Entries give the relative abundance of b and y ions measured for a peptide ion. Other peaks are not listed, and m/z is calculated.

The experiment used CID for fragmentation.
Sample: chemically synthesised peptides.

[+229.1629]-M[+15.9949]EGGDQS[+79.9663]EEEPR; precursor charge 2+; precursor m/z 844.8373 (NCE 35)
1417.503 | 150 [b(10)]; 1288.460 | 30 [b(9)]; 1183.426 | 40 [y(10)]; 1159.418 | 10 [b(8)]; 1126.405 | 30 [y(9)]; 954.356 | 30 [y(7)]
863.377 | 20 [b(6)]; 826.298 | 999 [y(6)]; 735.318 | 250 [b(5)]; 659.299 | 110 [y(5)]; 656.738 | 90 [y(11)^2+]; 620.291 | 30 [b(4)]
563.270 | 20 [b(3)]; 530.257 | 90 [y(4)]; 506.248 | 60 [b(2)]; 401.214 | 50 [y(3)]; 377.206 | 30 [b(1)]; 272.172 | 110 [y(2)]

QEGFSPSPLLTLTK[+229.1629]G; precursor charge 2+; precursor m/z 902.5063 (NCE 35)
1546.904 | 40 [y(13)]; 1489.883 | 40 [y(12)]; 1371.715 | 10 [b(13)]; 1342.814 | 330 [y(11)]; 1270.668 | 30 [b(12)]; 1255.782 | 999 [y(10)]
1158.729 | 80 [y(9)]; 1157.584 | 50 [b(11)]; 1071.698 | 619 [y(8)]; 1056.536 | 80 [b(10)]; 974.645 | 30 [y(7)]; 943.452 | 50 [b(9)]
864.990 | 160 [b(14)^2+]; 861.561 | 290 [y(6)]; 838.477 | 260 [y(14)^2+]; 830.368 | 20 [b(8)]; 773.956 | 190 [y(13)^2+]; 748.477 | 529 [y(5)]
745.445 | 50 [y(12)^2+]; 733.315 | 110 [b(7)]; 671.911 | 380 [y(11)^2+]; 647.429 | 340 [y(4)]; 646.283 | 100 [b(6)]; 628.395 | 380 [y(10)^2+]
549.230 | 120 [b(5)]; 536.352 | 90 [y(8)^2+]; 534.345 | 260 [y(3)]; 462.198 | 80 [b(4)]; 433.297 | 110 [y(2)]; 315.130 | 20 [b(3)]

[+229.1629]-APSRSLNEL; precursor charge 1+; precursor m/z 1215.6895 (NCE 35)
1084.595 | 999 [b(8)]; 955.552 | 260 [b(7)]; 915.489 | 250 [y(8)]; 841.509 | 70 [b(6)]; 731.405 | 60 [y(6)]; 728.425 | 50 [b(5)]
641.393 | 140 [b(4)]; 485.292 | 20 [b(3)]

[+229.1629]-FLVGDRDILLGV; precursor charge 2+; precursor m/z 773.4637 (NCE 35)
1258.736 | 80 [b(9)]; 1169.689 | 280 [y(11)]; 1145.652 | 80 [b(8)]; 1056.605 | 320 [y(10)]; 1032.568 | 120 [b(7)]; 957.536 | 360 [y(9)]
917.541 | 40 [b(6)]; 900.515 | 40 [y(8)]; 785.488 | 599 [y(7)]; 761.440 | 559 [b(5)]; 714.924 | 80 [b(11)^2+]; 686.414 | 160 [b(10)^2+]
646.413 | 120 [b(4)]; 629.871 | 559 [b(9)^2+]; 589.391 | 280 [b(3)]; 585.348 | 80 [y(11)^2+]; 573.329 | 160 [b(8)^2+]; 528.806 | 40 [y(10)^2+]
516.787 | 999 [b(7)^2+]; 514.360 | 40 [y(5)]; 490.323 | 400 [b(2)]; 459.274 | 80 [b(6)^2+]; 377.239 | 280 [b(1)]

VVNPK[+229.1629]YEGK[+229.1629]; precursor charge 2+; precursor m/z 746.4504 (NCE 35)
1293.757 | 40 [y(7)]; 1179.714 | 100 [y(6)]; 1116.625 | 20 [b(8)]; 1082.661 | 20 [y(5)]; 1059.604 | 160 [b(7)]; 930.561 | 40 [b(6)]
767.498 | 60 [b(5)]; 725.403 | 110 [y(4)]; 696.916 | 200 [y(8)^2+]; 647.382 | 899 [y(7)^2+]; 590.361 | 999 [y(6)^2+]; 562.340 | 110 [y(3)]
558.816 | 20 [b(8)^2+]; 541.834 | 60 [y(5)^2+]; 530.305 | 20 [b(7)^2+]; 433.297 | 180 [y(2)]; 376.276 | 90 [y(1)]; 313.187 | 20 [b(3)]

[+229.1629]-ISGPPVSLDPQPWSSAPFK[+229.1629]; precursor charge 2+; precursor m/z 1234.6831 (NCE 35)
1982.058 | 20 [y(16)]; 1848.969 | 80 [b(16)]; 1777.932 | 20 [b(15)]; 1690.900 | 20 [b(14)]; 1688.885 | 70 [y(13)]; 1603.868 | 40 [b(13)]
1601.853 | 40 [y(12)]; 1488.768 | 100 [y(11)]; 1417.789 | 10 [b(12)]; 1373.741 | 909 [y(10)]; 1320.736 | 140 [b(11)]; 1192.677 | 50 [b(10)]
1148.630 | 290 [y(8)]; 1095.625 | 999 [b(9)]; 1063.560 | 50 [y(18)^2+]; 1051.577 | 30 [y(7)]; 1020.044 | 30 [y(17)^2+]; 991.533 | 80 [y(16)^2+]
980.598 | 90 [b(8)]; 943.006 | 30 [y(15)^2+]; 894.480 | 10 [y(14)^2+]; 867.514 | 70 [b(7)]; 865.498 | 60 [y(6)]; 801.430 | 20 [y(12)^2+]
780.482 | 60 [b(6)]; 778.466 | 50 [y(5)]; 691.434 | 50 [y(4)]; 687.374 | 20 [y(10)^2+]; 681.413 | 10 [b(5)]; 638.848 | 10 [y(9)^2+]
620.397 | 210 [y(3)]; 584.361 | 20 [b(4)]; 487.308 | 30 [b(3)]; 430.286 | 20 [b(2)]; 376.276 | 50 [y(1)]

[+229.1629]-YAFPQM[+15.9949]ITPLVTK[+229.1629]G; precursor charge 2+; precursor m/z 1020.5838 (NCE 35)
1647.934 | 60 [y(13)]; 1576.897 | 80 [y(12)]; 1506.823 | 60 [b(11)]; 1429.829 | 619 [y(11)]; 1407.754 | 40 [b(10)]; 1332.776 | 40 [y(10)]
1204.717 | 60 [y(9)]; 1197.618 | 140 [b(8)]; 1096.570 | 100 [b(7)]; 1057.682 | 120 [y(8)]; 983.486 | 300 [b(6)]; 944.598 | 360 [y(7)]
843.550 | 539 [y(6)]; 836.450 | 100 [b(5)]; 788.952 | 60 [y(12)^2+]; 746.497 | 20 [y(5)]; 715.418 | 100 [y(11)^2+]; 708.392 | 20 [b(4)]
633.413 | 100 [y(4)]; 611.339 | 999 [b(3)]; 534.345 | 200 [y(3)]; 464.271 | 519 [b(2)]; 433.297 | 60 [y(2)]; 393.234 | 240 [b(1)]

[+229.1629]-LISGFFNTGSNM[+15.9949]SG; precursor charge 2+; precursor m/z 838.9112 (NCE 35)
1367.716 | 109 [b(11)]; 1334.568 | 47 [y(13)]; 1253.673 | 156 [b(10)]; 1221.484 | 172 [y(12)]; 1166.641 | 140 [b(9)]; 1134.452 | 78 [y(11)]
1109.619 | 390 [b(8)]; 1077.431 | 31 [y(10)]; 1008.572 | 468 [b(7)]; 930.362 | 187 [y(9)]; 894.529 | 515 [b(6)]; 783.294 | 406 [y(8)]
747.460 | 375 [b(5)]; 669.251 | 999 [y(7)]; 600.392 | 62 [b(4)]; 568.203 | 203 [y(6)]; 543.370 | 125 [b(3)]; 511.182 | 62 [y(5)]
456.338 | 265 [b(2)]; 424.150 | 94 [y(4)]; 343.254 | 125 [b(1)]; 310.107 | 47 [y(3)]

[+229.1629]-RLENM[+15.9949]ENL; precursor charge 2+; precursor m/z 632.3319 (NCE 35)
1018.519 | 76 [b(6)]; 889.476 | 38 [b(5)]; 878.392 | 25 [y(7)]; 742.441 | 76 [b(4)]; 566.785 | 999 [b(7)^2+]; 522.223 | 25 [y(4)]
509.763 | 455 [b(6)^2+]; 499.355 | 139 [b(2)]; 445.242 | 89 [b(5)^2+]; 386.271 | 114 [b(1)]; 371.724 | 51 [b(4)^2+]; 246.145 | 25 [y(2)]

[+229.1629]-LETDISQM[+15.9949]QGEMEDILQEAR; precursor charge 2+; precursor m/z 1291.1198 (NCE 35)
1893.868 | 200 [y(16)]; 1852.814 | 200 [b(14)]; 1780.784 | 200 [y(15)]; 1477.704 | 200 [b(11)]; 1418.658 | 100 [y(12)]; 1233.578 | 200 [y(10)]
1163.582 | 100 [b(8)]; 1104.535 | 300 [y(9)]; 1016.546 | 200 [b(7)]; 973.495 | 100 [y(8)]; 888.488 | 100 [b(6)]; 844.452 | 200 [y(7)]
801.456 | 400 [b(5)]; 729.425 | 599 [y(6)]; 688.371 | 999 [b(4)]; 616.341 | 100 [y(5)]; 472.297 | 200 [b(2)]

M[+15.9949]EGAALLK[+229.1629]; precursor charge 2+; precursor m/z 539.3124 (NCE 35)
930.582 | 20 [y(7)]; 801.540 | 200 [y(6)]; 744.518 | 150 [y(5)]; 702.349 | 390 [b(7)]; 673.481 | 350 [y(4)]; 602.444 | 569 [y(3)]
589.265 | 360 [b(6)]; 489.360 | 839 [y(2)]; 476.181 | 300 [b(5)]; 465.795 | 40 [y(7)^2+]; 405.144 | 220 [b(4)]; 401.273 | 90 [y(6)^2+]
376.276 | 999 [y(1)]; 372.763 | 40 [y(5)^2+]; 337.244 | 40 [y(4)^2+]; 334.107 | 100 [b(3)]; 277.085 | 70 [b(2)]

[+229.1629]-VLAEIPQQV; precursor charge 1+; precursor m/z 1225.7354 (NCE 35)
1108.656 | 52 [b(8)]; 980.598 | 34 [b(7)]; 755.486 | 999 [b(5)]; 642.402 | 861 [b(4)]; 584.340 | 17 [y(5)]; 513.360 | 207 [b(3)]
471.256 | 52 [y(4)]; 442.323 | 121 [b(2)]

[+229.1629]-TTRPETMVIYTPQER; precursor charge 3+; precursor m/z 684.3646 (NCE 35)
1522.814 | 64 [b(11)]; 1463.720 | 42 [y(12)]; 1421.766 | 42 [b(10)]; 1258.703 | 85 [b(9)]; 1237.625 | 106 [y(10)]; 1145.619 | 128 [b(8)]
1136.577 | 85 [y(9)]; 1046.550 | 64 [b(7)]; 1005.536 | 191 [y(8)]; 938.987 | 446 [b(14)^2+]; 915.510 | 42 [b(6)]; 906.468 | 468 [y(7)]
874.466 | 213 [b(13)^2+]; 860.938 | 170 [y(14)^2+]; 814.462 | 21 [b(5)]; 810.414 | 64 [y(13)^2+]; 793.384 | 659 [y(6)]; 761.910 | 680 [b(11)^2+]
732.364 | 21 [y(12)^2+]; 711.387 | 531 [b(10)^2+]; 630.321 | 999 [y(5)]; 619.316 | 64 [y(10)^2+]; 588.367 | 106 [b(3)]; 573.313 | 701 [b(8)^2+]
529.273 | 425 [y(4)]; 523.779 | 213 [b(7)^2+]; 503.272 | 21 [y(8)^2+]; 458.258 | 128 [b(6)^2+]; 432.266 | 64 [b(2)]; 407.735 | 255 [b(5)^2+]
397.196 | 21 [y(6)^2+]; 343.213 | 64 [b(4)^2+]; 331.218 | 42 [b(1)]; 294.687 | 64 [b(3)^2+]; 265.140 | 21 [y(4)^2+]